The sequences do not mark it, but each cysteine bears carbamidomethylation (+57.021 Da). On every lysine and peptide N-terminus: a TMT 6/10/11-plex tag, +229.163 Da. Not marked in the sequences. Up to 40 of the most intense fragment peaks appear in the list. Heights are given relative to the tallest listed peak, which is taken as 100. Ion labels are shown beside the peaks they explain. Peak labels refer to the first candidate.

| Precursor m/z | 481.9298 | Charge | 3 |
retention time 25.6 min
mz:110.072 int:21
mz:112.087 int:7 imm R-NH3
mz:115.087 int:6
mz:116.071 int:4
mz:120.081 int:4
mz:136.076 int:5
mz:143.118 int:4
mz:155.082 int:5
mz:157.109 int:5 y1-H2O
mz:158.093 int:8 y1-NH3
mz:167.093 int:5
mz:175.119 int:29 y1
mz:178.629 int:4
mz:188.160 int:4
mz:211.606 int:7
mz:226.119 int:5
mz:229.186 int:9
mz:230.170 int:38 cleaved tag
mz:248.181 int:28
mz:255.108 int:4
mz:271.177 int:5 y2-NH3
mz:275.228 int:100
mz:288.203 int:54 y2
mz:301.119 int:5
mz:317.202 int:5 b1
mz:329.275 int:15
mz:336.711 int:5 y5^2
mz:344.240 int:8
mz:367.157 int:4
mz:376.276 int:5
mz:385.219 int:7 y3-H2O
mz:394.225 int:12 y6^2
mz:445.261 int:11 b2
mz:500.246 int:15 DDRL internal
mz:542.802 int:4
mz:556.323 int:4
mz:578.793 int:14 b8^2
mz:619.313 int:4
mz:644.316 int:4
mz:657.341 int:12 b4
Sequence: SQPDDRLDLR
Confidence: 99%
PTMs: only the fixed ones
Precursor error: -0.3 ppm
Bonds covered: 6 of 9
Source protein: UPF0033 domain-containing protein (Synpcc7942_2075, Q31LG4)
Location: 2-11
Organism: Synechococcus elongatus
Neutral mass: 1442.768 Da

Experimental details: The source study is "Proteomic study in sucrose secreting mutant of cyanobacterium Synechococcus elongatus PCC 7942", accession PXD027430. Organism: Synechococcus elongatus PCC 7942 = FACHB-805. Digestion was done with trypsin. What were the spectra measured on? Q Exactive HF.